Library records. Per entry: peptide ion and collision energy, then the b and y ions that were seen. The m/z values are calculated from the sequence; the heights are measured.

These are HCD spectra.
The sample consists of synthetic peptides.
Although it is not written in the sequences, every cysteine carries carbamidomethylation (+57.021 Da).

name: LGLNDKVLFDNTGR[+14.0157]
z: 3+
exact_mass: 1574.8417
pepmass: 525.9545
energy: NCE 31
peak_mz: [171.1128, 189.1346, 246.1561, 284.1969, 347.2037, 362.1747, 398.2398, 418.7167, 461.2467, 513.2667, 532.2984, 576.2736, 589.8118, 641.3617, 646.8333, 703.3754, 723.3420, 731.8860, 740.4301, 836.4261, 853.5142, 935.4945, 1000.5826, 1063.5895, 1178.6165]
RelativeIntensity: [230, 60, 90, 40, 150, 50, 10, 20, 490, 50, 150, 709, 140, 80, 310, 210, 889, 999, 360, 759, 120, 430, 20, 40, 30]
assignment: ["b2", "y1", "y2", "b3", "y3", "y6 2+", "b4", "y7 2+", "y4", "b5", "y9 2+", "y5", "y10 2+", "b6", "y11 2+", "y12 2+", "y6", "y13 2+", "b7", "y7", "b8", "y8", "b9", "y9", "y10"]

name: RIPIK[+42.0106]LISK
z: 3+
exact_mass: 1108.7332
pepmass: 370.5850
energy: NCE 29
peak_mz: [147.1128, 184.1263, 234.1448, 270.1924, 315.7129, 325.7210, 347.2289, 420.7813, 460.3130, 480.3293, 630.4185, 650.4348, 743.5026, 763.5189]
RelativeIntensity: [270, 50, 729, 999, 40, 50, 270, 40, 500, 300, 400, 170, 30, 40]
assignment: ["y1", "b3 2+", "y2", "b2", "y5 2+", "b5 2+", "y3", "y7 2+", "y4", "b4", "y5", "b5", "y6", "b6"]

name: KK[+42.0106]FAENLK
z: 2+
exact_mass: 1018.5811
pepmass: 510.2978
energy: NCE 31
peak_mz: [147.1128, 260.1969, 299.2078, 323.6816, 374.2398, 380.7030, 437.2451, 503.2824, 517.3133, 574.3195, 646.3559, 721.3879, 760.3988, 873.4829, 891.4935]
RelativeIntensity: [460, 180, 280, 30, 200, 30, 20, 120, 90, 270, 210, 999, 370, 200, 689]
assignment: ["y1", "y2", "b2", "b5 2+", "y3", "b6 2+", "b7 2+", "y4", "b4", "y5", "b5", "y6", "b6", "b7", "y7"]

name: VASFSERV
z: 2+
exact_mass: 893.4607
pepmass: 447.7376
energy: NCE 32
peak_mz: [118.0863, 171.1128, 258.1448, 274.1874, 319.1689, 389.1981, 403.2299, 490.2620, 637.3304, 724.3624, 777.3890, 795.3995]
RelativeIntensity: [20, 360, 40, 70, 20, 30, 50, 370, 220, 999, 90, 470]
assignment: ["y1", "b2", "b3", "y2", "y5 2+", "b7 2+", "y3", "y4", "y5", "y6", "b7", "y7"]

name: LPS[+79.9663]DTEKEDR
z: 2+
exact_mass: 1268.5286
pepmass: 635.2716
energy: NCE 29
peak_mz: [175.1190, 211.1441, 290.1459, 378.1425, 389.1905, 419.1885, 446.7040, 493.1694, 547.2834, 578.7296, 676.3260, 723.2597, 777.3737, 892.4007, 1059.3990, 1095.4242]
RelativeIntensity: [999, 649, 879, 110, 220, 240, 310, 110, 470, 939, 200, 90, 500, 989, 460, 180]
assignment: ["y1", "b2", "y2", "b3", "y6 2+", "y3", "y7 2+", "b4", "y4", "y9 2+", "y5", "b6", "y6", "y7", "y8", "b9"]